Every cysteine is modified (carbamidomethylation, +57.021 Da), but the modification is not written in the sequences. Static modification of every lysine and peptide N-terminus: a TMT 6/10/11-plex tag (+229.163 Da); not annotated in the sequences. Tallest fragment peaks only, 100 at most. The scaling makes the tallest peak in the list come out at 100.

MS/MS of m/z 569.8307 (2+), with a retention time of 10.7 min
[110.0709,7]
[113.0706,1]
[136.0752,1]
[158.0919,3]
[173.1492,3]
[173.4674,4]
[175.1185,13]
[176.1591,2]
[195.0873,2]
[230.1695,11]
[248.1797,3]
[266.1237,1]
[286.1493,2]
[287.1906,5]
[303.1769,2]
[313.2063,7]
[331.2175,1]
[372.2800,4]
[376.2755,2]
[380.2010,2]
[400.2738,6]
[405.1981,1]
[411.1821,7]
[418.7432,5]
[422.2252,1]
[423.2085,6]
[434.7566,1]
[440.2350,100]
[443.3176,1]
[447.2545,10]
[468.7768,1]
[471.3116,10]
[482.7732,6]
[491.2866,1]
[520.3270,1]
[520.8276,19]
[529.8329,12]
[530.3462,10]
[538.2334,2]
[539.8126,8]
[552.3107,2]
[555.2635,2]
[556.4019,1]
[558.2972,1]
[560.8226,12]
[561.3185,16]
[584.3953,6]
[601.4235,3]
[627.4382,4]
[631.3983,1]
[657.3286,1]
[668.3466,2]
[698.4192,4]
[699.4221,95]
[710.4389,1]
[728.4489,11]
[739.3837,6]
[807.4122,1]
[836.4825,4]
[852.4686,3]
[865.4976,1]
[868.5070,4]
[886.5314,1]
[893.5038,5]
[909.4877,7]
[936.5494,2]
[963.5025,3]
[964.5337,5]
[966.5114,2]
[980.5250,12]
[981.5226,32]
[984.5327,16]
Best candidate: GLALDHGAR (prob. 99%)
Mods: only the fixed ones
Molecular formula: C46[13C]4H84N15[15N]O14
Mass error: +1.0 ppm
Bond coverage: 8 of 8
Neutral mass: 1137.647 Da
Stretches of unproven order: none
Interpreted peaks:
- imm. H, 110.0709
- y1-NH3, 158.0919
- y1, 175.1185
- HG internal, 195.0873
- intact tag, 230.1695
- HGA internal, 266.1237
- y3-NH3, 286.1493
- b1, 287.1906
- y3, 303.1769
- a2, 372.2800
- b2, 400.2738
- b6++, 418.7432
- y4-H2O, 422.2252
- y4-NH3, 423.2085
- y4, 440.2350
- a3, 443.3176
- b7++, 447.2545
- b3, 471.3116
- b8++, 482.7732
- y5-NH3, 538.2334
- y5, 555.2635
- a4, 556.4019
- parent-H2O++, 560.8226
- parent-NH3++, 561.3185
- b4, 584.3953
- y6, 668.3466
- b5, 699.4221
- y7, 739.3837
- b6, 836.4825
- y8, 852.4686
- b7, 893.5038
- a8, 936.5494
- b8, 964.5337

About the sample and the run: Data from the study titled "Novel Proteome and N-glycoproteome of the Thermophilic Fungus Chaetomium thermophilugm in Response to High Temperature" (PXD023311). The specimen is from Thermochaetoides thermophila. Recorded for this sample: strain: CGMCC 3.17990; material: mycelium; medium: CCM medium; time: 3 days growth; temperature: 30, 50 and 55 °C mixed in one TMT set; fraction: 5. Proteolysis: trypsin. Setup: Q Exactive Plus, HCD.